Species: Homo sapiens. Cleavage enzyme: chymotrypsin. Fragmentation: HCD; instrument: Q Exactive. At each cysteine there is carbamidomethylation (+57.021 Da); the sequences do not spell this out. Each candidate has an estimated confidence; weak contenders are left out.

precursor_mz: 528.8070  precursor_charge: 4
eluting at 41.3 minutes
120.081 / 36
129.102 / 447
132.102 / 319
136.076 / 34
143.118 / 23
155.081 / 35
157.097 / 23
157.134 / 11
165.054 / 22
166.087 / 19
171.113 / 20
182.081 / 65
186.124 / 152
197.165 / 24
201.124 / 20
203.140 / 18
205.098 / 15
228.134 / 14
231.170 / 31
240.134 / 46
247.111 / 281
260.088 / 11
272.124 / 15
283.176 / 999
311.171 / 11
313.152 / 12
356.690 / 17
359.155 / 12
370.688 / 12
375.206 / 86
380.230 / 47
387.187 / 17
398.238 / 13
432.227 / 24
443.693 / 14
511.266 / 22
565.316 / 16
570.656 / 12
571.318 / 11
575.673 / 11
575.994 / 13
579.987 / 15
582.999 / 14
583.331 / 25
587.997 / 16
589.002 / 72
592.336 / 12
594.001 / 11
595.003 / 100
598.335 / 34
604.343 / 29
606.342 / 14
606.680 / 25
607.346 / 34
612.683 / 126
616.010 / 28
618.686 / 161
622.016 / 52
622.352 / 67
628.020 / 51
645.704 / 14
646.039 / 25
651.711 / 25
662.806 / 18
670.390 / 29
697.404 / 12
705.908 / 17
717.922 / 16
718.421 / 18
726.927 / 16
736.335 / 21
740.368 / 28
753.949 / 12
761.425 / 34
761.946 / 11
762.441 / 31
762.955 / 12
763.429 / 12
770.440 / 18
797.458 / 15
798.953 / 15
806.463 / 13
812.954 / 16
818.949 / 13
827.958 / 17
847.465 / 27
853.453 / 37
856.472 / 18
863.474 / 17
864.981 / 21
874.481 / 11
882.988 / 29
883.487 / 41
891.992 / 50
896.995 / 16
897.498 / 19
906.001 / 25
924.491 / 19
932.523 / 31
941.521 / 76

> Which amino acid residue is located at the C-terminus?
The residue is leucine or isoleucine (L/I).

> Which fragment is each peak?
132.10 is y1+, 231.17 is y2+, 240.13 is b2-H2O+, 387.19 is b3+, 571.32 is b15+++, 604.34 is b16+++, 606.34 is b10++, 628.02 is b17+++, 670.39 is b11++, 717.92 is b12-H2O++, 718.42 is b12-NH3++, 726.93 is b12++, 761.95 is b13-NH3++, 770.44 is b13++, 818.95 is b14-H2O++, 827.96 is b14++, 847.47 is b15-H2O++, 853.45 is b7-H2O+, 856.47 is b15++, 897.00 is b16-H2O++, 897.50 is b16-NH3++, 906.00 is b16++, 932.52 is b17-H2O++, 941.52 is b17++

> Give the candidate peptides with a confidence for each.
EKEKLNERLAKLSDGVAVL - secure, 99%

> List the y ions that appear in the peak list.
y1 and y2.

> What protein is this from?
60 kDa heat shock protein, mitochondrial (HSPD1, P10809), residues 386 to 404.

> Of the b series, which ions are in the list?
b3, b10, b11, b12, b13, b14, b15, b16 and b17.

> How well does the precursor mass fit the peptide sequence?
Calc. m/z 528.8060, error +1.8 ppm.